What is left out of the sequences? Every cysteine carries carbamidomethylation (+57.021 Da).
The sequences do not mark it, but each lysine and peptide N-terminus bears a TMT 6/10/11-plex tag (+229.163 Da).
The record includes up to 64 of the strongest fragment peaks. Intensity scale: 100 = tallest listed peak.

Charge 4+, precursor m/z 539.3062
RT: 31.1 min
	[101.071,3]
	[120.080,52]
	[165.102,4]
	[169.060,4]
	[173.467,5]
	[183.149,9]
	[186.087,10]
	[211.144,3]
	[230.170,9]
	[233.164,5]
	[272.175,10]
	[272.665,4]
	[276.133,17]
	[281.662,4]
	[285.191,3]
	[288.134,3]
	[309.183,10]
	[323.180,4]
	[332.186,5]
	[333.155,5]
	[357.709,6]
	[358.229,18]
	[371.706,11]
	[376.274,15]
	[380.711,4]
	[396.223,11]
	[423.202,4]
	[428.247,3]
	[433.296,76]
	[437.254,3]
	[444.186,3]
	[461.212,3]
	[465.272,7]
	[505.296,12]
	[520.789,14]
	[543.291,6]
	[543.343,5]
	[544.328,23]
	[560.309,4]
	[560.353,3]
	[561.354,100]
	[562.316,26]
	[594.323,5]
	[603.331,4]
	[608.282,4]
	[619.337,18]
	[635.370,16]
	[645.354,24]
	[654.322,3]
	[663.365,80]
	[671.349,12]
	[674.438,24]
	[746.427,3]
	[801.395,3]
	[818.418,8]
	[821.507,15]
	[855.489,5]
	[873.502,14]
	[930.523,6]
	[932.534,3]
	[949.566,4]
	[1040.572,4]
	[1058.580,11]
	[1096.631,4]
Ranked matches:
  QFGTPIGQFQFIQGK (prob. 99%)
Theoretical neutral mass: 2153.2039 Da; Error: -3.8 ppm; Matched intensity: 80%; Organism: Chaetomium thermophilum; Precursor neutral mass: 2153.196 Da; Residues whose order the peaks leave open: P5-I6
Ions assigned: 101.07 (imm Q) | 120.08 (imm F) | 183.15 (int(PI-CO)) | 186.09 (int(GQ)) | 211.14 (int(PI)) | 230.17 (cleaved tag) | 272.67 (y3-NH3²⁺) | 276.13 (int(QF)) | 333.16 (int(GQF)) | 358.23 (b1) | 376.27 (y1) | 396.22 (int(PIGQ)) | 423.20 (int(FQF)) | 433.30 (y2) | 461.21 (int(GQFQ)) | 505.30 (b2) | 543.29 (int(PIGQF)) | 543.34 (y3-H2O) | 544.33 (y3-NH3) | 561.35 (y3) | 562.32 (b3) | 635.37 (a4) | 645.35 (b4-H2O) | 663.37 (b4) | 671.35 (int(PIGQFQ)) | 674.44 (y4) | 746.43 (y11²⁺) | 821.51 (y5) | 855.49 (b6-H2O) | 873.50 (b6) | 930.52 (b7) | 932.53 (y6-NH3) | 949.57 (y6) | 1040.57 (b8-H2O) | 1058.58 (b8) | 1096.63 (y7)

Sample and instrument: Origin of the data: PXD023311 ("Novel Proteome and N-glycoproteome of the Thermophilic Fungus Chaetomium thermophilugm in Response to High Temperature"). Species sampled: Thermochaetoides thermophila. Sample details: strain: CGMCC 3.17990; material: mycelium; medium: CCM medium; time: 3 days growth; temperature: 30, 50 and 55 °C mixed in one TMT set; fraction: 13. Enzyme: trypsin. Note that the data were acquired on Q Exactive Plus with HCD fragmentation.